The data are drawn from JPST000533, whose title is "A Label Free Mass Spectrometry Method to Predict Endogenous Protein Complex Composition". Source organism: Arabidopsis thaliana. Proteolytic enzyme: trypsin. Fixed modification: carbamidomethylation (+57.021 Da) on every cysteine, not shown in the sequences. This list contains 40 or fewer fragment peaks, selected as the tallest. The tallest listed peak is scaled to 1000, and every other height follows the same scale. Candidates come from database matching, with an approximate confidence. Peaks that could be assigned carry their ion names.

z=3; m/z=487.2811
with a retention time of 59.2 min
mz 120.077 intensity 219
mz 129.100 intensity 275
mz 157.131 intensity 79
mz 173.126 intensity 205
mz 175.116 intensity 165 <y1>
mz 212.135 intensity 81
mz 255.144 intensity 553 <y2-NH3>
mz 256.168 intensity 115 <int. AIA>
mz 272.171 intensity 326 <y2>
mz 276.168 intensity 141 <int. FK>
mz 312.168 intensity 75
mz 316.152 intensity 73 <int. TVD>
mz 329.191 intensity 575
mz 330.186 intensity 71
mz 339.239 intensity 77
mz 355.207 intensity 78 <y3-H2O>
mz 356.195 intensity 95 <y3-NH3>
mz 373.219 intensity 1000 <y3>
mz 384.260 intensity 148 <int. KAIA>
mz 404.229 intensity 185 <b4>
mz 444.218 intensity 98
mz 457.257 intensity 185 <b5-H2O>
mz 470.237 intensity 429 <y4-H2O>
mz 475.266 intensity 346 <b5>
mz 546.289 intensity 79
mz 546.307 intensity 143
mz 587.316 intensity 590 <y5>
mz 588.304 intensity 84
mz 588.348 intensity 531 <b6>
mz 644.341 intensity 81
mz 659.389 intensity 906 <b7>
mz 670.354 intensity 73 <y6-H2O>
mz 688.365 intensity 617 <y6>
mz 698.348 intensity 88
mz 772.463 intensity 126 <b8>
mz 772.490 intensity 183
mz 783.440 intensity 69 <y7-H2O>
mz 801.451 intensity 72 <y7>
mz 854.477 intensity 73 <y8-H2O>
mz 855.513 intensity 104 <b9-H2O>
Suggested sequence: AGFKAIALTVDTPR [99%]
Formula: C66H110N18O19
Calculated monoisotopic mass: 1458.8195 Da
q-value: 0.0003